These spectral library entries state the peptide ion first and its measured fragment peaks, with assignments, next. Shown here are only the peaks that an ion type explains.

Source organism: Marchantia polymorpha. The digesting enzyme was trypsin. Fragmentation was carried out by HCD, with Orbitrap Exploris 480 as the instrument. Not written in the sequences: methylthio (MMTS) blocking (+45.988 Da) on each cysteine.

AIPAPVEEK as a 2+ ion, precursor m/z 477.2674
129.102	32	y1-18
130.086	27	y1-17
141.102	51	internal-PA-28
147.113	30	y1
157.133	75	a2
169.097	45	internal-PA
169.134	9	internal-PV-28
185.128	12	b2
197.128	9	internal-PV
201.123	43	internal-VE-28
229.118	5	internal-VE
258.144	9	y2-18
276.155	10	y2
301.163	21	y5^2+
326.170	17	internal-PVE
365.217	6	internal-PAPV
385.208	27	y7^2+
387.187	10	y3-18
405.197	10	y3
455.213	15	internal-PVEE
494.261	5	internal-PAPVE
504.267	6	y4
601.318	100	y5
623.303	4	internal-PAPVEE
672.356	25	y6
769.408	35	y7
Match confidence: secure